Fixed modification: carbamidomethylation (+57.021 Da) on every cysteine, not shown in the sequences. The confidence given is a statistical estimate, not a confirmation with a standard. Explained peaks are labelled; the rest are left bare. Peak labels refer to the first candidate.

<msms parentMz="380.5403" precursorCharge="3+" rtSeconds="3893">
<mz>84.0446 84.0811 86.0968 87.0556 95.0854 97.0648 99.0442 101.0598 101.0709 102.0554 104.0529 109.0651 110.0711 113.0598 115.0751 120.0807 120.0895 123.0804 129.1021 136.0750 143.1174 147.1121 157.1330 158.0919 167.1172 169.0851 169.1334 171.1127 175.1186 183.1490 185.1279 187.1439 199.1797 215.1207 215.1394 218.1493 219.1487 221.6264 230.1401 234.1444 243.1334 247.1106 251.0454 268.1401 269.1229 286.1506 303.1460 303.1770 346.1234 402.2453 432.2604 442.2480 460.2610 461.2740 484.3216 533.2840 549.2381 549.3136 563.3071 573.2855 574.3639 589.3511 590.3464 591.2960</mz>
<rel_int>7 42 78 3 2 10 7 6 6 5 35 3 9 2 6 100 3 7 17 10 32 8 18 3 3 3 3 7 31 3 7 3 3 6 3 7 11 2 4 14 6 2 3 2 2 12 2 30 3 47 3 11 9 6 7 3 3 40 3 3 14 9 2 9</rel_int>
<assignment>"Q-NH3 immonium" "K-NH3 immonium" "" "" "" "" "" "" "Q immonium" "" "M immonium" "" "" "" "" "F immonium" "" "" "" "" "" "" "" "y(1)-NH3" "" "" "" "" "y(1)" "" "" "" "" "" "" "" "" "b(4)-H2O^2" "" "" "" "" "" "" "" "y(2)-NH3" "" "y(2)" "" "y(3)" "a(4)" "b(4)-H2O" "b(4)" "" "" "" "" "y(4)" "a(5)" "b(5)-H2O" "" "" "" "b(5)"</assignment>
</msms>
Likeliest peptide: KVMTMFVQR (99%)
Theoretical neutral mass: 1138.5991 Da
Backbone bonds with an ion: 5 of 8
Order taken from the database: K1-T4

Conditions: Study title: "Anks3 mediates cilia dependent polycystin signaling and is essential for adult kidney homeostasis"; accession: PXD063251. Species sampled: Mus musculus. Experimental condition: strain: Pkd1 flox/flox; Pax8rtTA; TetOCre; material: primary kidney cell culture; extract: anti-Anks3 immunoprecipitate, 75 kDa gel band. The protease here was trypsin. Measured on Q Exactive Plus.